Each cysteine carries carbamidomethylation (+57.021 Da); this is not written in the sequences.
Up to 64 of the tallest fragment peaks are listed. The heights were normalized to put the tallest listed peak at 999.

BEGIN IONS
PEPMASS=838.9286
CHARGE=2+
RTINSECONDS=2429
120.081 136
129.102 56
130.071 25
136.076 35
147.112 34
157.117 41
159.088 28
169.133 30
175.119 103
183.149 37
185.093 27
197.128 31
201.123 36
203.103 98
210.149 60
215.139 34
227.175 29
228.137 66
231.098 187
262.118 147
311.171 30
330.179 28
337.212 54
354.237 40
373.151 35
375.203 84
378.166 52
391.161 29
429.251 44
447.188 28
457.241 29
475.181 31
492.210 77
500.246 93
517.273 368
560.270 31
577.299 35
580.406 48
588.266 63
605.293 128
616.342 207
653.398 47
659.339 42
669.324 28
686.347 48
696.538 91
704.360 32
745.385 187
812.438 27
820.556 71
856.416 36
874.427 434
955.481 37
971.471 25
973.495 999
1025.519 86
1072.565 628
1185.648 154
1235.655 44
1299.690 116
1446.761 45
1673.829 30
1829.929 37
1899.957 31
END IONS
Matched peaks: [(175.119, "y1"), (517.273, "y5"), (616.342, "y6"), (745.385, "y7"), (874.427, "y8"), (973.495, "y9"), (1072.565, "y10"), (1185.648, "y11"), (1299.690, "y12"), (1446.761, "y13"), (231.098, "b2"), (378.166, "b3"), (492.210, "b4"), (605.293, "b5"), (704.360, "b6"), (500.246, "y5-NH3"), (856.416, "y8-H2O"), (955.481, "y9-H2O"), (475.181, "b4-NH3"), (588.266, "b5-NH3"), (686.347, "b6-H2O"), (203.103, "a2"), (577.299, "a5"), (169.133, "internal VP-CO"), (185.093, "internal PS"), (197.128, "internal VP"), (262.118, "internal FN"), (373.151, "internal EFN-H2O"), (375.203, "internal FNL"), (391.161, "internal EFN"), (120.081, "imm. F")]
Putative peptide: TEFNLVVEEVPSSAR
P(correct): 99%
Elemental formula: C73H117N19O26
Calculated monoisotopic mass: 1675.8417 Da
Mass error: +0.6 ppm
Intensity explained: 77%
Residues the ladder does not order: T1-E2, P11-A14

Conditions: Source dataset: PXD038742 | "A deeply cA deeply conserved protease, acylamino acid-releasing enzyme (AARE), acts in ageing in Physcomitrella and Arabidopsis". Experimental condition: organism: Physcomitrella patens. Proteolysis: trypsin. Instrument | Q Exactive.